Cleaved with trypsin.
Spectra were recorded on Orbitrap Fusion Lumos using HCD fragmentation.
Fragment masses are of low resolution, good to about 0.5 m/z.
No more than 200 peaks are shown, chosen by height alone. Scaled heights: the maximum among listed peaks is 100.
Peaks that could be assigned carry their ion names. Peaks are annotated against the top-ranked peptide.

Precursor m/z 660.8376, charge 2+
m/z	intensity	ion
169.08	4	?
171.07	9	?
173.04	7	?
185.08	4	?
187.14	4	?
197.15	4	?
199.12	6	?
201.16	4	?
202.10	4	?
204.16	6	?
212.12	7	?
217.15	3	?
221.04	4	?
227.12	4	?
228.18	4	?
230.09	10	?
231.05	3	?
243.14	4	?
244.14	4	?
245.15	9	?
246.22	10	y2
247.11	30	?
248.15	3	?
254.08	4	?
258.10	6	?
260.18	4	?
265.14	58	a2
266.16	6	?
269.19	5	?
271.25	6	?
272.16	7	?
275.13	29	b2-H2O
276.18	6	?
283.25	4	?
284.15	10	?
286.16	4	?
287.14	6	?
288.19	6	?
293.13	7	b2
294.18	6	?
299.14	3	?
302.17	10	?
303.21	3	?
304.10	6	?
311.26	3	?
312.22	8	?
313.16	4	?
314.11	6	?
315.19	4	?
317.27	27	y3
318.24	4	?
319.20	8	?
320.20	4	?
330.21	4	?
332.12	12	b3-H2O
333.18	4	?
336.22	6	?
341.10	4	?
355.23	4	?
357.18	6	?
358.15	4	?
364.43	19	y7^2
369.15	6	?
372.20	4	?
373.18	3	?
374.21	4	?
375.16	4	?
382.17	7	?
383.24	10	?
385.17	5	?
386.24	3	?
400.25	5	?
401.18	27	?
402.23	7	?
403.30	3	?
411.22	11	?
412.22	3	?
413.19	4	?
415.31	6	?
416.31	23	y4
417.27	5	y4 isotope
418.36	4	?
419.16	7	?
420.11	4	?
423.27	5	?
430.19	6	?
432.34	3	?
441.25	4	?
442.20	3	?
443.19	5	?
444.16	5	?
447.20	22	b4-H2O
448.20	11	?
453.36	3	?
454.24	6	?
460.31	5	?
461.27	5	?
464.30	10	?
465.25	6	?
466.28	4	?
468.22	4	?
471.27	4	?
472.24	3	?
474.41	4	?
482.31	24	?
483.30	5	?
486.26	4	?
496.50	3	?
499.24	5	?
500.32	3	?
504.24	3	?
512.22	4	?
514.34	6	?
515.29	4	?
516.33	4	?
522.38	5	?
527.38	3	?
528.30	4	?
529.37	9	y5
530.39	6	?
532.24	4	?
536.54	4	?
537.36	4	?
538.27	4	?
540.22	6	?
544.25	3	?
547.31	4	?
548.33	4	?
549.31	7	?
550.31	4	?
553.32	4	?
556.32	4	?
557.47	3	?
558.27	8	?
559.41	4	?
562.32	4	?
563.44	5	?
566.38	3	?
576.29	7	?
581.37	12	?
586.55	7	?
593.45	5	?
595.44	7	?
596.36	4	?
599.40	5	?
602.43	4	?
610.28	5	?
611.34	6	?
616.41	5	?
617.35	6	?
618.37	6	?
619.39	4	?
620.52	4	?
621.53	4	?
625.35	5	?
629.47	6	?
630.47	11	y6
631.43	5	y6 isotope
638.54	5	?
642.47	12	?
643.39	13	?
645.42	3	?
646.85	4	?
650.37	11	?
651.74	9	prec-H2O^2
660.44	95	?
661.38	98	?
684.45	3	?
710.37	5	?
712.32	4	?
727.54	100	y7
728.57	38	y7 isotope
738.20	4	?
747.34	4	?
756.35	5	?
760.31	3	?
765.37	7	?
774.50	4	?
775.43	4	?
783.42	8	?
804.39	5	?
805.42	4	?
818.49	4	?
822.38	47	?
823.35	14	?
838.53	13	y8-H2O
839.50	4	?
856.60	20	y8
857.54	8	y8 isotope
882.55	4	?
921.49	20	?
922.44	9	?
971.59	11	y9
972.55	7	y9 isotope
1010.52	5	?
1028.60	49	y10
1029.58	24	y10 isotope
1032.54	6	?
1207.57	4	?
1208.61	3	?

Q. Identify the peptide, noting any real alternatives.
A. EYGDEPTIVAVK - 0.99

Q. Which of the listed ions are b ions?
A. b2.

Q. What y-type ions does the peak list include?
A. y2, y3, y4, y5, y6, y7, y8, y9 and y10.

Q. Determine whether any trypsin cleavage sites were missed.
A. None present.